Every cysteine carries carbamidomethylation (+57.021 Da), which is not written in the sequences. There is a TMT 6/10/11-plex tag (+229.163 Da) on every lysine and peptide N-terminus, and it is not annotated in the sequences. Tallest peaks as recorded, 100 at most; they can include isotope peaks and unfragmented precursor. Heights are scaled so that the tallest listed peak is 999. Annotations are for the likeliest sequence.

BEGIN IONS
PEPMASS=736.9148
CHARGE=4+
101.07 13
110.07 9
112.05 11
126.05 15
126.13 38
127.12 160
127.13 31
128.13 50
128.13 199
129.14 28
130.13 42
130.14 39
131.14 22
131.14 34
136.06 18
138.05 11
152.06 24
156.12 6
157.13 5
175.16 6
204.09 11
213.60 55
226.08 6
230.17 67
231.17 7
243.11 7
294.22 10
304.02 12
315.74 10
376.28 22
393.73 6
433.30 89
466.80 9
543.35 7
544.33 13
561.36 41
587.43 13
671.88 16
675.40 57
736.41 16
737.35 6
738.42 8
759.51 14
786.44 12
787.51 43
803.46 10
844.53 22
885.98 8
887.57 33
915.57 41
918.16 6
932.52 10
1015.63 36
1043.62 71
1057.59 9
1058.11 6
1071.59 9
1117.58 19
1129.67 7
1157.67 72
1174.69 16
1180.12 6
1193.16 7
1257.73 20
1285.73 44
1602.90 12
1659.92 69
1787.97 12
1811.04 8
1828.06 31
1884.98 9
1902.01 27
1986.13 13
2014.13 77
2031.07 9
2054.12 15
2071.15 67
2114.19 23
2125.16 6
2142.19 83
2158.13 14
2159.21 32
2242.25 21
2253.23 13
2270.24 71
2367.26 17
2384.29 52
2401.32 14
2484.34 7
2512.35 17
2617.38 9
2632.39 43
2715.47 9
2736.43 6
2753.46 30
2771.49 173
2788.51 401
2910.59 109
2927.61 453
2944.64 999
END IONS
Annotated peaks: 2944.64 is prec, 128.13 is tag reporter, 127.12 is tag reporter, 433.30 is y2, 2142.19 is b15, 2014.13 is b13, 1157.67 is b7, 1043.62 is b6, 2270.24 is b16, 1659.92 is y12, 230.17 is cleaved tag, 2071.15 is b14, 675.40 is y4, 2384.29 is b17, 128.13 is tag reporter, 1285.73 is b8, 787.51 is b3, 130.13 is tag reporter, 915.57 is b5, 561.36 is y3, 130.14 is tag reporter, 126.13 is tag reporter, 1015.63 is a6, 131.14 is tag reporter, 887.57 is a5, 127.13 is tag reporter, 1828.06 is b11, 129.14 is tag reporter, 1902.01 is y14, 2114.19 is a15, 131.14 is tag reporter, 844.53 is b4, 376.28 is y1, 2242.25 is a16, 1257.73 is a8, 1117.58 is y9, 2512.35 is b18, 2367.26 is b17-NH3, 671.88 is b9++, 2054.12 is b14-NH3, 759.51 is a3, 2158.13 is y17, 1986.13 is a13, 2253.23 is b16-NH3, 587.43 is b1, 544.33 is y3-NH3, 101.07 is imm. Q, 1602.90 is y11, 786.44 is y5-NH3, 1787.97 is y13, 294.22 is b1++, 803.46 is y5, 1884.98 is y14-NH3, 885.98 is y13-NH3++, 1811.04 is b11-NH3, 2484.34 is a18, 543.35 is y3-H2O, 231.17 is cleaved tag isotope, 1129.67 is a7, 2125.16 is b15-NH3
Potential peptides:
  KAEGAQNQGQKGEGAQNQGK: 0.99
Bond coverage: 16 of 19
Measured neutral mass: 2943.630 Da

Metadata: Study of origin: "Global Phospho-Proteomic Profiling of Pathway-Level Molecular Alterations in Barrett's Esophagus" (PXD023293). The sample material stems from Homo sapiens. Sample details: material: esophageal biopsy; multiplexed: Barrett's esophagus, paired adjacent normal and non-Barrett's control biopsies. Proteins were cut into peptides with trypsin. Source instrument: Q Exactive HF-X. Fragment peaks have been charge-reduced to 1+ wherever their charge could be determined.